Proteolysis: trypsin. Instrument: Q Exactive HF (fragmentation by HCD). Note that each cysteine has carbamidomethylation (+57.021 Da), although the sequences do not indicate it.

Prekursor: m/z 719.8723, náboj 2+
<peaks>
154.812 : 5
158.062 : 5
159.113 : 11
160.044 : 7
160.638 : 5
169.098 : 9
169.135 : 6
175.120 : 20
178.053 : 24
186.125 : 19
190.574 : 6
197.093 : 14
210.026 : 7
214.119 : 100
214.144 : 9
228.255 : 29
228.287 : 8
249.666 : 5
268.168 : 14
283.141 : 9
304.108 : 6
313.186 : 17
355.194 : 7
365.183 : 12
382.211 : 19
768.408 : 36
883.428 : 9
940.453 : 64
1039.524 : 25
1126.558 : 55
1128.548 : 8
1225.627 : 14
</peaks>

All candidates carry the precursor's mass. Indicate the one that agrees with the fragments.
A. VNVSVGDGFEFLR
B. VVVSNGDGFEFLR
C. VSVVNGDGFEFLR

The answer is VNVSVGDGFEFLR, option A.

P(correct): 0.99
Interpreted peaks: [(214.119, "b2"), (940.453, "y8"), (1126.558, "y10"), (768.408, "y6"), (1039.524, "y9"), (175.120, "y1"), (382.211, "b4-H2O"), (186.125, "a2"), (313.186, "b3"), (197.093, "b2-NH3"), (1225.627, "y11"), (883.428, "y7")]